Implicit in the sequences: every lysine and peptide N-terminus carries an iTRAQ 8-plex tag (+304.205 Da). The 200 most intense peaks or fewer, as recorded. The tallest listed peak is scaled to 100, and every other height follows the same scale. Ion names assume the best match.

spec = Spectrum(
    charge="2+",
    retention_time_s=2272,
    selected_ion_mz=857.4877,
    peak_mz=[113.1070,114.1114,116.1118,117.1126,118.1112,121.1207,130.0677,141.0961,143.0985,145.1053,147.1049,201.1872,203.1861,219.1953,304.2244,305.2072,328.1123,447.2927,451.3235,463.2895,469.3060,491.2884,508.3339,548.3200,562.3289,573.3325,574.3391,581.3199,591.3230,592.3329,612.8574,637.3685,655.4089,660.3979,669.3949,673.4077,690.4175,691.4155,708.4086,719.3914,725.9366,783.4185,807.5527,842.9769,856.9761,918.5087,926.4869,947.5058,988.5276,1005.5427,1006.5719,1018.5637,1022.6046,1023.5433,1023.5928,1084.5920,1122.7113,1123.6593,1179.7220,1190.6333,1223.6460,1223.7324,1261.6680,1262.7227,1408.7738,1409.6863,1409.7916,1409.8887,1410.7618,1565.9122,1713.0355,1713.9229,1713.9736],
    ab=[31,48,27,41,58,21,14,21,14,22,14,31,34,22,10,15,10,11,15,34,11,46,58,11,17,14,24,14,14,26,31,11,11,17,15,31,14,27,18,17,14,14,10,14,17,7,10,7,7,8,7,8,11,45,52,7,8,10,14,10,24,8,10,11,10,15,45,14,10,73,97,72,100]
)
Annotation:
1713.9736,precursor
118.1112,reporter
508.3339,y2
1023.5928,y7
114.1114,reporter
491.2884,b1
117.1126,reporter
463.2895,a1
113.1070,reporter
673.4077,b3-H2O
116.1118,reporter
691.4155,b3
592.3329,b2
574.3391,b2-H2O
121.1207,reporter
708.4086,y4
305.2072,cleaved tag
451.3235,y1
690.4175,y4-H2O
637.3685,y3
1005.5427,y7-H2O
1223.7324,y9
988.5276,b6-H2O
1006.5719,b6
Best candidate: WTVPAFAEGK (0.99)
Modified residues: only the fixed ones
Chemical formula: C67[13C]14H124N18[15N]2O20
Monoisotopic mass: 1712.9711 Da
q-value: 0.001
Organism: Thermococcus eurythermalis
Measured neutral mass: 1712.961 Da
Order not fixed by the main ion series: P4-F6

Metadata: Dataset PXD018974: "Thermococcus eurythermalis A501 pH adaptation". Origin (species): Thermococcus eurythermalis. Experimental condition: strain: A501; material: cells; medium: Thermococcales rich medium; time: mid-exponential phase; mixed conditions: pH 4, pH 7 (control), pH 9; genome: CP008887-CP008888. Protease for the digest: trypsin. Instrument for these spectra: TripleTOF 5600.